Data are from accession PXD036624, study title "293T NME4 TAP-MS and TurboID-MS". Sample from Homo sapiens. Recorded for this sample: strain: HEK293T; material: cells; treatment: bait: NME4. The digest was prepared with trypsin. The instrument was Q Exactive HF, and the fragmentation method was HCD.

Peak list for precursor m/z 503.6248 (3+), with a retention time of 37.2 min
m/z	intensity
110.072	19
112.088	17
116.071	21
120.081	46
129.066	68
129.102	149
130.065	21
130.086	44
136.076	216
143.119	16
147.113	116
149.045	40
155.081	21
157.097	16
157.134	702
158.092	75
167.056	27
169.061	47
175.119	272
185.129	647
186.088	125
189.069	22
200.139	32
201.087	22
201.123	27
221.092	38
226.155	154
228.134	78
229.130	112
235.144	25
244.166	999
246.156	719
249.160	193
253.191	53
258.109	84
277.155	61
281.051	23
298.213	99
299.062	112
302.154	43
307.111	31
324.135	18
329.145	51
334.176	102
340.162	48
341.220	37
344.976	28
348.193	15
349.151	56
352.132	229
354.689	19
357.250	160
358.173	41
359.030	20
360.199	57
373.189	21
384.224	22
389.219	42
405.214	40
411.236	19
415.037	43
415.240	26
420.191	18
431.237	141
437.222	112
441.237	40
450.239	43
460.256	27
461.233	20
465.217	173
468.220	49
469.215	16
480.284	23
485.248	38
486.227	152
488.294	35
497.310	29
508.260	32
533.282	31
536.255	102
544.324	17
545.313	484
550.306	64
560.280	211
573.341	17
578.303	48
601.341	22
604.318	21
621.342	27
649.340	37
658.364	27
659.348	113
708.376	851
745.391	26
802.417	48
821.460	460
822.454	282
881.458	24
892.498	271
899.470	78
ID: GVINIIPGSGGIAGQR, probability 90%
PTMs: none | Precursor error: +3.6 ppm | Explained intensity: 10% | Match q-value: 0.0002 | Source protein: Mitochondrial 10-formyltetrahydrofolate dehydrogenase (ALDH1L2, Q3SY69) | Position in protein: 642-657 | Taxon: Homo sapiens
Marked peaks:
112.088: Imm-R-NH3
129.102: a2
157.097: b2
158.092: y1-NH3
175.119: y1
360.199: y3
384.224: b4
431.237: y4
441.237: y10-H2O(2+)
450.239: y10(2+)
480.284: b5-NH3
497.310: b5
544.324: y5
601.341: y6
658.364: y7
745.391: y8
802.417: y9
881.458: y10-H2O
899.470: y10